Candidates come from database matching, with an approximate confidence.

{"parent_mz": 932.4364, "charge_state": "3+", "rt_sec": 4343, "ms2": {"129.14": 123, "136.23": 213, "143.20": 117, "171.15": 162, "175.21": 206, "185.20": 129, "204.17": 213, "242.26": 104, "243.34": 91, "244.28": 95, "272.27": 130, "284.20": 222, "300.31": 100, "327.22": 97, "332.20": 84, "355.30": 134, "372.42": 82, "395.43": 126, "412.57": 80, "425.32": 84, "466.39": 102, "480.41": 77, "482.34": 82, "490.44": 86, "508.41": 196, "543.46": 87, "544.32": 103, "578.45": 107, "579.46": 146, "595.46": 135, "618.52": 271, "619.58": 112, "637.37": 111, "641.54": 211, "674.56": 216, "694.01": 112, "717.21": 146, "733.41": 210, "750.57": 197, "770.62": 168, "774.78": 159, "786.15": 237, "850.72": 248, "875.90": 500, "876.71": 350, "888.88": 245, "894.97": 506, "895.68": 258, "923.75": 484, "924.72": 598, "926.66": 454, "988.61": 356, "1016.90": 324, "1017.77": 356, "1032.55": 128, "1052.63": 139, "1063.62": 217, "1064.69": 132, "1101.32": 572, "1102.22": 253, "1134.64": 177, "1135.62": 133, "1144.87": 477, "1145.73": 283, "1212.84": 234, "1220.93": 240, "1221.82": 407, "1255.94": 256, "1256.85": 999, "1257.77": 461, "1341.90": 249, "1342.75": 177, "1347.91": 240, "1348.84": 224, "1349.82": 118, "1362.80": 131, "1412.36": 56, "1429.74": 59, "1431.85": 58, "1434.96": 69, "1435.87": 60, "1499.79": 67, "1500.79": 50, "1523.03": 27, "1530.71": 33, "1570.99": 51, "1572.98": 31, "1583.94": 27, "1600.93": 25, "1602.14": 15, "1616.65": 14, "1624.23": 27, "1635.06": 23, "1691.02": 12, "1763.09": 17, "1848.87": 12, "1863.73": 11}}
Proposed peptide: IGIAH[Oxidation]SPAWFEAHDLADSQDGASIDR
Confidence in the match: strong
Modifications: oxidation on H5
Molecular formula: C121H179N35O42
Precursor error: -2.6 ppm
Explained intensity: 55%
Backbone bonds with an ion: 21 of 25
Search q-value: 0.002
Order not shown by the fragments: S18-Q19, G21-A22, S23-D25
Peak labels: 143.20 = a2; 171.15 = b2; 175.21 = y1; 284.20 = b3; 327.22 = a4; 355.30 = b4; 480.41 = a5; 490.44 = y4; 508.41 = b5; 544.32 = y5-NH3; 578.45 = b16+++; 595.46 = b6; 618.52 = y6; 619.58 = y6 isotope; 717.21 = b13++; 733.41 = y7; 750.57 = y14++; 774.78 = b14++; 786.15 = y15++; 850.72 = y16++; 875.90 = y24+++; 894.97 = y25+++; 923.75 = y17++; 924.72 = b17++; 926.66 = precursor-H2O+++; 1016.90 = y18++; 1052.63 = y19++; 1063.62 = y10; 1064.69 = y10 isotope; 1101.32 = y20++; 1134.64 = y11; 1135.62 = y11 isotope; 1144.87 = y21++; 1220.93 = y22++; 1256.85 = y23++; 1341.90 = y25++; 1362.80 = y13; 1499.79 = y14; 1500.79 = y14 isotope; 1530.71 = b14-H2O

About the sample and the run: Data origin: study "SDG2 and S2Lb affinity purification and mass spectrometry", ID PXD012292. The material is from Arabidopsis thaliana. Sample details: material: seedlings; time: 10 days old. Digestion enzyme: trypsin. MS used: Orbitrap Fusion. Expect fragment mass errors of up to 0.5 m/z.